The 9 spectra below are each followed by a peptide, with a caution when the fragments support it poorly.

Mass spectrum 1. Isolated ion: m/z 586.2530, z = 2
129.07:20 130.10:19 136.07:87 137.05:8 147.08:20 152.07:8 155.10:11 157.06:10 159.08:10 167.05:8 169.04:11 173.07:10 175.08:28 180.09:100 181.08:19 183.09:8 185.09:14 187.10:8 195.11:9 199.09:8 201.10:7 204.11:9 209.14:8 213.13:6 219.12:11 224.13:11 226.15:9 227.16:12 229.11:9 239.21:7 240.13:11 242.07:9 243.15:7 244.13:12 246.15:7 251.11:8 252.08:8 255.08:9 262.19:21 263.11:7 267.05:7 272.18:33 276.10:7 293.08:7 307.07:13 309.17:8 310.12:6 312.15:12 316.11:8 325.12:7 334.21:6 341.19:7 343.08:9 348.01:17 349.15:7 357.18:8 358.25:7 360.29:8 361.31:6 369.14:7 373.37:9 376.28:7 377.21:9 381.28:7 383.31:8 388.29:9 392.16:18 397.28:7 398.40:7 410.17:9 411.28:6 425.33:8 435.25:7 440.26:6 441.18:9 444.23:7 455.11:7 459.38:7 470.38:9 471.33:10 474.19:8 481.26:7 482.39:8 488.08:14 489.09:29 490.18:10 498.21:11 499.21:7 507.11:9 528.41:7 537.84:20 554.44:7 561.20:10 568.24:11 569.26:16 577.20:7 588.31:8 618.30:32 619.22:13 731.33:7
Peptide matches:
1. EGS[Phospho]SIGAIDSR, probability 55%
2. EGSS[Phospho]IGAIDSR, probability 45%
Peaks accounted for under the best match: 272.18 [y5-H2O++]; 618.30 [y6]; 175.08 [y1]; 262.19 [y2]; 619.22 [y6 iso1]; 169.04 [b2-H2O]; 157.06 [y1-H2O]; 561.20 [y5]; 159.08 [a2]; 343.08 [b4-H3PO4]; 441.18 [b4]; 377.21 [y3]; 187.10 [b2]; 731.33 [y7]

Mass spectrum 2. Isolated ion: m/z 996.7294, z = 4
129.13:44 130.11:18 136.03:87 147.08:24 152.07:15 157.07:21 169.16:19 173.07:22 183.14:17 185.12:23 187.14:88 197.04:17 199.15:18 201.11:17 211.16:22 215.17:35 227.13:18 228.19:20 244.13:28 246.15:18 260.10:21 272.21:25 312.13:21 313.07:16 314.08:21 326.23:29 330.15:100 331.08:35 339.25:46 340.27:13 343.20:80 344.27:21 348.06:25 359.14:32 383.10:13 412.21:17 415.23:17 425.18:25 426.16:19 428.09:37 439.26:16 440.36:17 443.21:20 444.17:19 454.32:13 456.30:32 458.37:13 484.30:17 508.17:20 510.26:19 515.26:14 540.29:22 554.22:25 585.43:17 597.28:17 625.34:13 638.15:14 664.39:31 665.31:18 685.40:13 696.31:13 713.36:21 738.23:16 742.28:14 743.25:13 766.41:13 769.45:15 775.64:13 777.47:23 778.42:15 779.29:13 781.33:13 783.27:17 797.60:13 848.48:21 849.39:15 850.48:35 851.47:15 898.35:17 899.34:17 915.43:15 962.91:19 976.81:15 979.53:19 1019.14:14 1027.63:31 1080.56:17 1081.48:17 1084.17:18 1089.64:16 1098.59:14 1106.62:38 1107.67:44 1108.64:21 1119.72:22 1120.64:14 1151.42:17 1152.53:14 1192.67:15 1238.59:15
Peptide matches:
1. TLDLPLKPEVLASDGVALES[Phospho]EDEEDSATEHQELPVK, probability 85%
2. TLDLPLKPEVLAS[Phospho]DGVALESEDEEDSATEHQELPVK, probability 10%
3. TLDLPLKPEVLASDGVALESEDEEDS[Phospho]ATEHQELPVK, probability 5%
Precursor error: +1.5 ppm
Peaks accounted for under the best match: 330.15 [b3]; 187.14 [a2]; 343.20 [y3]; 129.13 [y1-H2O]; 1106.62 [b10]; 850.48 [y7]; 215.17 [b2]; 456.30 [y4]; 1027.63 [y18-H3PO4++]; 326.23 [y3-NH3]; 425.18 [b4-H2O]; 147.08 [y1]; 540.29 [b5]; 312.13 [b3-H2O]; 713.36 [y6]; 228.19 [y2-H2O]; 443.21 [b4]; 979.53 [y8]; 246.15 [y2]; 585.43 [y5]; 1080.56 [y9]; 415.23 [a4]; 1089.64 [b10-NH3]; 439.26 [y4-NH3]; 851.47 [y7 iso1]; 1238.59 [y11]; 775.64 [b15++]; 625.34 [a6]

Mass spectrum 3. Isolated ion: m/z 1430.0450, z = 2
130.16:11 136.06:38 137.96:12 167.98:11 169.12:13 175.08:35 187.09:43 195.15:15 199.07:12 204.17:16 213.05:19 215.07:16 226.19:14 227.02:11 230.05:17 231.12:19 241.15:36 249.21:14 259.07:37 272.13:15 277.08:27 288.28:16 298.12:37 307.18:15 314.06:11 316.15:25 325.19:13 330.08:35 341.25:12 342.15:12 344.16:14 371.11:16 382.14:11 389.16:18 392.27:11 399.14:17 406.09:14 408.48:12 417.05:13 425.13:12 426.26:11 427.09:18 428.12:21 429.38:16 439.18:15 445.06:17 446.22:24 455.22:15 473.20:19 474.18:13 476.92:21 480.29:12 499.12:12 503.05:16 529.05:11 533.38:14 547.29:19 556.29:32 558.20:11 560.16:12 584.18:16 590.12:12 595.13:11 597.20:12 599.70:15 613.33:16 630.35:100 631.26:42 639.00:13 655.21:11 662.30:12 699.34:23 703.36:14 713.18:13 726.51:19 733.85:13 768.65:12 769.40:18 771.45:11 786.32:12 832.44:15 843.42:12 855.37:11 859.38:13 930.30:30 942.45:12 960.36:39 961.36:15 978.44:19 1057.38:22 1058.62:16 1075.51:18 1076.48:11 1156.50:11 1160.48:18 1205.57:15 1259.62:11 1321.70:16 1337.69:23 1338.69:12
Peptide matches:
1. EEGEEFEDNMDVFDDSSSS[Phospho]PSGTLR, probability 80%
2. EEGEEFEDNMDVFDDSSS[Phospho]SPSGTLR, probability 5%
3. EEGEEFEDNMDVFDDSS[Phospho]SSPSGTLR, probability 5%
Peaks accounted for under the best match: 630.35 [y6]; 631.26 [y6 iso1]; 960.36 [y10-H3PO4]; 259.07 [b2]; 298.12 [b3-H2O]; 241.15 [b2-H2O]; 175.08 [y1]; 556.29 [b5-H2O]; 316.15 [b3]; 446.22 [y4]; 699.34 [y7-H3PO4]; 231.12 [a2]; 389.16 [y3]; 1075.51 [y11-H3PO4]; 427.09 [b4-H2O]; 445.06 [b4]; 613.33 [y6-NH3]; 288.28 [y2]; 961.36 [y10-H3PO4 iso1]; 533.38 [y5]; 786.32 [y8-H3PO4]; 1076.48 [y11-H3PO4 iso1]

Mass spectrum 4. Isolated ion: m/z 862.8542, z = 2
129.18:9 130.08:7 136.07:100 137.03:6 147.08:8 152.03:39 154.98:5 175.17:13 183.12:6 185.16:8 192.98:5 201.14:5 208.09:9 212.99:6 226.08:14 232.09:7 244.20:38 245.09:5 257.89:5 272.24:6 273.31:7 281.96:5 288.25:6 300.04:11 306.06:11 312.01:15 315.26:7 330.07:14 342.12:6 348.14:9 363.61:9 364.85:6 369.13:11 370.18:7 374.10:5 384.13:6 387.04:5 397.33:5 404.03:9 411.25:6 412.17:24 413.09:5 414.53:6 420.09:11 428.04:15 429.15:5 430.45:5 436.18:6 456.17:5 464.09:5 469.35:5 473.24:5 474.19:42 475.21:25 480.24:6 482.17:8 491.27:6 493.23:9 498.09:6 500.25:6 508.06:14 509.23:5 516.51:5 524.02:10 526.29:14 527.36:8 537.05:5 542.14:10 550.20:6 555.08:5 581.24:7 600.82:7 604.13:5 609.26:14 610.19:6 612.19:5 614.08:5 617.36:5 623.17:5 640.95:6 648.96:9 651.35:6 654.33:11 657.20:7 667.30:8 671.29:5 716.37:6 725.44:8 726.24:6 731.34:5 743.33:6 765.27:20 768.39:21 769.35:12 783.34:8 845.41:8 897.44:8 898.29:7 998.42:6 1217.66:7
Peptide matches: no reliable match

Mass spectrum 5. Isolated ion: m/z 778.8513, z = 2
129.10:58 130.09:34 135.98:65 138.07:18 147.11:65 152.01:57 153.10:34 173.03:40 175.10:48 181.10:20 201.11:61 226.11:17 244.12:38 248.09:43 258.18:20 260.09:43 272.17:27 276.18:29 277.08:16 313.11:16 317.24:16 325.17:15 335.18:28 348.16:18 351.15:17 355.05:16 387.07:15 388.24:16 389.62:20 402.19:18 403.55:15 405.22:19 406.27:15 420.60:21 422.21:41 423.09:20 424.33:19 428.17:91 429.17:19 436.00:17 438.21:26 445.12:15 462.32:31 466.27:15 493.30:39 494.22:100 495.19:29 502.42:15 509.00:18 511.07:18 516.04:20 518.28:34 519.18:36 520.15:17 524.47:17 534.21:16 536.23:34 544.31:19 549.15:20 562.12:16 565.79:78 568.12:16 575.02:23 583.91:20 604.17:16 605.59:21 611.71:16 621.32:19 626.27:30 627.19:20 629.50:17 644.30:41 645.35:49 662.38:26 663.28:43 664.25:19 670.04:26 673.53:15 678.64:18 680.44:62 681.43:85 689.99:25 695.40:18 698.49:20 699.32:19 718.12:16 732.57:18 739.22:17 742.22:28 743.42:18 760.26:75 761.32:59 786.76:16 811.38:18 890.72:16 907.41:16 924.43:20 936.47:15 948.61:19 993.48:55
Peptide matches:
1. ISQHGGSSTS[Phospho]LSSTK, probability 40%
2. ISQHGGSST[Phospho]SLSSTK, probability 20%
3. ISQHGGSS[Phospho]TSLSSTK, probability 20%
4. ISQHGGS[Phospho]STSLSSTK, probability 15%
Peaks accounted for under the best match: 147.11 [y1]; 201.11 [b2]; 129.10 [y1-H2O]; 993.48 [y11-H3PO4]; 248.09 [y2]; 422.21 [y4]; 173.03 [a2]; 519.18 [b11-H3PO4++]; 335.18 [y3]; 438.21 [a4]; 924.43 [b10-H3PO4]; 405.22 [y4-NH3]; 604.17 [y6-H3PO4]; 562.12 [b6-H2O]; 466.27 [b4]; 936.47 [y10-H3PO4]

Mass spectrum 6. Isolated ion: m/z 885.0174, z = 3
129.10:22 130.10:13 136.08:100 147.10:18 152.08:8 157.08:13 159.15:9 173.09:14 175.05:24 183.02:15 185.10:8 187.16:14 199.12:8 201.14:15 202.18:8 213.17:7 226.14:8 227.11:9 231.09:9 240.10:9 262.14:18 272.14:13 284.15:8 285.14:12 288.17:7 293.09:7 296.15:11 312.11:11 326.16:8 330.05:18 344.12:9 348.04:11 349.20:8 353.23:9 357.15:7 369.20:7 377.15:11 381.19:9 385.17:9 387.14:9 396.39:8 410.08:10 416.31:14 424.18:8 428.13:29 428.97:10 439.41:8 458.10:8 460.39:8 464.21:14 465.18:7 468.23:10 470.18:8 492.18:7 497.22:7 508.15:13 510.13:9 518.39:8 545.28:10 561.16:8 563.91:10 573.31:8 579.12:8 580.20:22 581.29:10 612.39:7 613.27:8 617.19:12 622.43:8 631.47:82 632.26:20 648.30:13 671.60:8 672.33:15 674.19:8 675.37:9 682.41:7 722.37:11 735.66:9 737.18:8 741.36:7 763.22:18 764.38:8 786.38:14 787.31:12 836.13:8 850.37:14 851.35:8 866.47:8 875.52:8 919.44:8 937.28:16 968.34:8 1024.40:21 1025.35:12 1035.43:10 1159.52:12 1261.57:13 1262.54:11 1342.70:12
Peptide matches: no reliable match

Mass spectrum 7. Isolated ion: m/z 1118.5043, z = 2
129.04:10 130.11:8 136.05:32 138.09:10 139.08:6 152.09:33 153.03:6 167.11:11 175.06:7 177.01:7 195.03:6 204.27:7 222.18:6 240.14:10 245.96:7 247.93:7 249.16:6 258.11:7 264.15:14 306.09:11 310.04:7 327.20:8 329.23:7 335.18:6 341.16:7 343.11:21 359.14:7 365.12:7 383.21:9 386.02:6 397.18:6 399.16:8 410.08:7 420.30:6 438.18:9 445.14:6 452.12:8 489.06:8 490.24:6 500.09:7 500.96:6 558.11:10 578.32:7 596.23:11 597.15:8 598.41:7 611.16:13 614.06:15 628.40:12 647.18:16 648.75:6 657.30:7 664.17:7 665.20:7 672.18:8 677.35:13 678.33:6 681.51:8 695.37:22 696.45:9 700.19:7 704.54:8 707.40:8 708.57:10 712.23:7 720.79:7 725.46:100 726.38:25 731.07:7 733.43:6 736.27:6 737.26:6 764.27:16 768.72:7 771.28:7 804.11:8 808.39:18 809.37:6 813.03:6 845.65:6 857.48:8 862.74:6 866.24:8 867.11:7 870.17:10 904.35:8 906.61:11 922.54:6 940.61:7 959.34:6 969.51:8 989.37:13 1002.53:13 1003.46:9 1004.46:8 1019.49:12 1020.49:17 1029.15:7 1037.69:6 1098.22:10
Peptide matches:
1. EKS[Phospho]PPDQS[Phospho]AVPNTPPSTPVK, probability 98%
Precursor error: +3.5 ppm
Peaks accounted for: 725.46 [y7]; 726.38 [y7 iso1]; 343.11 [y3]; 808.39 [y8-H2O]; 1020.49 [y10-NH3]; 764.27 [b7-H3PO4]; 1002.53 [b9-H3PO4]; 628.40 [y6]; 1019.49 [y10-H2O]; 906.61 [y17++]; 240.14 [b2-H2O]; 129.04 [y1-H2O]; 1003.46 [b9-H3PO4 iso1]; 327.20 [b3-H3PO4]; 258.11 [b2]; 940.61 [y9]; 809.37 [y8-H2O iso1]; 397.18 [a3]; 1037.69 [y10]; 922.54 [y9-H2O]

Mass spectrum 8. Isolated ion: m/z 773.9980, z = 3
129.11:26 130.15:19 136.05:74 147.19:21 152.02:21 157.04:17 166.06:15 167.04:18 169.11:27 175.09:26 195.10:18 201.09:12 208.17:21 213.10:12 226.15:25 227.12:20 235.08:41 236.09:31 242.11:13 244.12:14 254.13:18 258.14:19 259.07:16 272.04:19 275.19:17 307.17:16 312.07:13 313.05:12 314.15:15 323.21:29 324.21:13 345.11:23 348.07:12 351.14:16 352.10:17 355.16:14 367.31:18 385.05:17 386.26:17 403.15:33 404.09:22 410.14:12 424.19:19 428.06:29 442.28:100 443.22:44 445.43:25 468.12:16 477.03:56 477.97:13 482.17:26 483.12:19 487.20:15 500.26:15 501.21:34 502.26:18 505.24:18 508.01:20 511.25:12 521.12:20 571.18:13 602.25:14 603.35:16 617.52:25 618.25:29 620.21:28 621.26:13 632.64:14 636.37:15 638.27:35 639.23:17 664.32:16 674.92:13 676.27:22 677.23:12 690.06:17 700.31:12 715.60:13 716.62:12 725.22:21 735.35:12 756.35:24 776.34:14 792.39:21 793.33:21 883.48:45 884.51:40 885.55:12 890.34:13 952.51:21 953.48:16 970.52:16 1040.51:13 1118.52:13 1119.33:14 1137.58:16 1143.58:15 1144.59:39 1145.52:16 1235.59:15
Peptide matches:
1. SS[Phospho]PPATDPGPVPS[Phospho]SPSQEPPTK, probability 30%
2. SS[Phospho]PPATDPGPVPSS[Phospho]PSQEPPTK, probability 20%
3. SSPPAT[Phospho]DPGPVPS[Phospho]SPSQEPPTK, probability 15%
4. SSPPAT[Phospho]DPGPVPSS[Phospho]PSQEPPTK, probability 10%
Peaks accounted for under the best match: 442.28 [y4]; 883.48 [y8]; 638.27 [b7-H3PO4]; 129.11 [y1-H2O]; 345.11 [y3]; 952.51 [y9-H2O]; 792.39 [b9-H3PO4]; 147.19 [y1]; 254.13 [b3-H3PO4]; 352.10 [b3]; 157.04 [b2-H3PO4]; 639.23 [b7-H3PO4 iso1]; 1137.58 [y10]; 351.14 [b4-H3PO4]; 970.52 [y9]; 953.48 [y9-H2O iso1]; 571.18 [y5]; 890.34 [b9]; 735.35 [b8-H3PO4 or y14-H2O++]

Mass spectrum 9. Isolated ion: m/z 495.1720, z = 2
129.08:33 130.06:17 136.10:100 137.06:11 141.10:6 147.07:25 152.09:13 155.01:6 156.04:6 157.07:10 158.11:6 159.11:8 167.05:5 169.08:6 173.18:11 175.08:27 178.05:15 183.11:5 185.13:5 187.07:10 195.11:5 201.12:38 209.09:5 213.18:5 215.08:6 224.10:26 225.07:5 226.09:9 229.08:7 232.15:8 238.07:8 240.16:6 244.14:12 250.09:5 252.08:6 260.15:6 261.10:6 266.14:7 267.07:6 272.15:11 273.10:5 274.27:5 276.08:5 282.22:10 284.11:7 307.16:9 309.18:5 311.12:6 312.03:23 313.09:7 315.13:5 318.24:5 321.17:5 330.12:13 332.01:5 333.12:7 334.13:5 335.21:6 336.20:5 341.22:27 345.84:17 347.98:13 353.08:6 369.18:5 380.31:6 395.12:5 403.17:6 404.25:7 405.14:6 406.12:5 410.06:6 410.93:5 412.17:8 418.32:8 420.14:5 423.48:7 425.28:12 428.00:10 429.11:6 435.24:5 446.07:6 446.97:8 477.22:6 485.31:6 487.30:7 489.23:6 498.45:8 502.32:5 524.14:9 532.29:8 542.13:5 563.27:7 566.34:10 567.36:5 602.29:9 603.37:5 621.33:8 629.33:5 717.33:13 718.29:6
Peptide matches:
1. SSDDS[Phospho]WGR, probability 95%
Precursor error: +0.7 ppm
Peaks accounted for: 175.08 [b2 or y1]; 147.07 [a2]; 717.33 [y6-H3PO4 or b7-H3PO4]; 272.15 [b3-H2O]; 157.07 [b2-H2O or y1-H2O]; 602.29 [y5-H3PO4]; 418.32 [y3]; 232.15 [y2]; 159.11 [immonium W]; 487.30 [y4-H3PO4]

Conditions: Organism: Mus musculus. MS used: Orbitrap Fusion Lumos. The fragment scans are low resolution (about ±0.5 m/z).